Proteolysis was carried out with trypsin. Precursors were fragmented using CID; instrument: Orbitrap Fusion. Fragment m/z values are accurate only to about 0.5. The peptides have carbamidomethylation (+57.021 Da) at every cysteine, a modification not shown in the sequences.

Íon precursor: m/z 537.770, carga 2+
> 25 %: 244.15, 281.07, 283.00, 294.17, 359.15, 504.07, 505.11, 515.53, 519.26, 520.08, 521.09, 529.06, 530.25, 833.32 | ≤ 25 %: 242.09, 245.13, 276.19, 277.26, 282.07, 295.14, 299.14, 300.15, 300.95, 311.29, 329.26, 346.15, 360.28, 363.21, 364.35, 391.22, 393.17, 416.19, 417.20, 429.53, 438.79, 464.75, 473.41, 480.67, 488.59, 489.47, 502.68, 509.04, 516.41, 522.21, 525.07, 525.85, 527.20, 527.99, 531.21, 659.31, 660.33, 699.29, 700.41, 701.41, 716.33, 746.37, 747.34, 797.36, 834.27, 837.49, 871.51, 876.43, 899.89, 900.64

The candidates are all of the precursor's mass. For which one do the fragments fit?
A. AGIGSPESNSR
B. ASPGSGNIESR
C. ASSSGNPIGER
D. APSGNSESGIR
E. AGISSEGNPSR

Option E: AGISSEGNPSR. How many b and y ions does each candidate match? 8 for A, 4 for B, 3 for C, 3 for D and 13 for E.

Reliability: very strong
Assigned peaks: 359.15 [y(3) +PSR], 530.25 [y(5) +GN], 659.31 [y(6) +E], 746.37 [y(7) +S], 833.32 [y(8) +S], 417.20 [y(8)++], 242.09 [b(3) +AGI], 329.26 [b(4) +S], 416.19 [b(5) +S], 716.33 [b(8) +EGN], 244.15 [y(2)-H2O], 311.29 [b(4)-H2O], 527.20 [b(6)-H2O], 699.29 [b(8)-NH3], 529.06 [parent-H2O++], 360.28 [y(3) M+1], 531.21 [y(5) M+1], 660.33 [y(6) M+1], 700.41 [b(8)-NH3 M+1], 747.34 [y(7) M+1], 834.27 [y(8) M+1]